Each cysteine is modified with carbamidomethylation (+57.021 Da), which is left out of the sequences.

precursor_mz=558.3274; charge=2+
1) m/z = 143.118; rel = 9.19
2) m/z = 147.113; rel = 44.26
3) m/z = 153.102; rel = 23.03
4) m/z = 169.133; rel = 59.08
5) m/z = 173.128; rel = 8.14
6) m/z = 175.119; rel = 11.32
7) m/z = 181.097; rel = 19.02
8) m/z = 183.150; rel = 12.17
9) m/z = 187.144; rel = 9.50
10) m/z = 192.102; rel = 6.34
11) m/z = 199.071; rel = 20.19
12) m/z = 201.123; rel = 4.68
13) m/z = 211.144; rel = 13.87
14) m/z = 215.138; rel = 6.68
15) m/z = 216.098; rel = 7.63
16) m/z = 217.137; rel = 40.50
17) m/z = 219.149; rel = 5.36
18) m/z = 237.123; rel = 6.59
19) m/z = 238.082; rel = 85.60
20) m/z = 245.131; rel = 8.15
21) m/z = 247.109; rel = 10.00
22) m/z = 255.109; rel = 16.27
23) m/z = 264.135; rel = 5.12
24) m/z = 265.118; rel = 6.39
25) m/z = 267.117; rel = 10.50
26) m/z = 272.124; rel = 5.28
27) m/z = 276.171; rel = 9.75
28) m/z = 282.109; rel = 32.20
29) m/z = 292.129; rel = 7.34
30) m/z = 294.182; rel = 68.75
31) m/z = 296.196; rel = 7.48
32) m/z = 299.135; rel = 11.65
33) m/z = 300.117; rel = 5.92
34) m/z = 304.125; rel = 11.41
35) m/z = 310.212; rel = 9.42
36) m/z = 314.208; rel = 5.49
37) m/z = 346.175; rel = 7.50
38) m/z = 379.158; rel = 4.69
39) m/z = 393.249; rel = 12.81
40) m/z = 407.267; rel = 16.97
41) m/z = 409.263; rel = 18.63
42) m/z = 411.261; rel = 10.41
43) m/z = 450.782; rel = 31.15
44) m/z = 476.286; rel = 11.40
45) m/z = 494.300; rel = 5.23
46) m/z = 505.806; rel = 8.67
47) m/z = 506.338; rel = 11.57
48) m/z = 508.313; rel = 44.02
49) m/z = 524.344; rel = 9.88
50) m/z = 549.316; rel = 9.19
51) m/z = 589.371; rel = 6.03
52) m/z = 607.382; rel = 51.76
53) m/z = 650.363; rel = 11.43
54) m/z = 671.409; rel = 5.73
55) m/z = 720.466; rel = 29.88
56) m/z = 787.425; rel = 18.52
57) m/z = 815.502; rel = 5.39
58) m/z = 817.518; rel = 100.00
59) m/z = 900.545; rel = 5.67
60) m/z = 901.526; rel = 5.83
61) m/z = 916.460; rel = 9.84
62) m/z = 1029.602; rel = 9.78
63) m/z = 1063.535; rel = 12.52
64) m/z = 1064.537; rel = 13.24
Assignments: y_7 817.518 | y_2 294.182 | y_5 607.382 | y_1 147.113 | y_4 508.313 | b_3-NH3 282.109 | y_8²⁺ 450.782 | y_6 720.466 | int(T[Dehydrated]P-CO) 153.102 | b_2-NH3 199.071 | int(T[Dehydrated]P) 181.097 | y_7²⁺ 409.263 | y_3 407.267 | int(PL) 211.144 | int(T[Dehydrated]PLV) 393.249 | int(PL-CO) 183.150 | b_3 299.135 | int(PLVT) 411.261 | int(PLVTL) 524.344 | y_2-H2O 276.171 | int(TL-CO) 187.144 | int(PLV) 310.212 | p-H2O²⁺ 549.316 | y_9-H2O²⁺ 505.806 | int(VT-CO) 173.128 | b_2 216.098 | int(LVT-H2O) 296.196 | int(TL) 215.138 | y_5-H2O 589.371 | int(PLVTLF) 671.409 | int(LVT) 314.208 | b_4-NH3 379.158 | int(VT) 201.123
What it could be: {"SQT[Dehydrated]PLVTLFK": "90%"}
PTMs: dehydration on T3 | Molecular formula: C53H86N12O14 | Intensity explained: 61% | Backbone bonds with an ion: 8 of 9 | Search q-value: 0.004 | Source protein: Pro-opiomelanocortin (POMC, P01190) | Residues: 244-253 | Species: Bos taurus

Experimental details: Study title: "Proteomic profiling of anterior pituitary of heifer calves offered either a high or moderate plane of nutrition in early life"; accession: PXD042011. The origin of the sample is Bos taurus. The sample: material: anterior pituitary; time: 21 weeks of age. Protease: trypsin. Mass spectrometer Q Exactive HF, fragmentation HCD.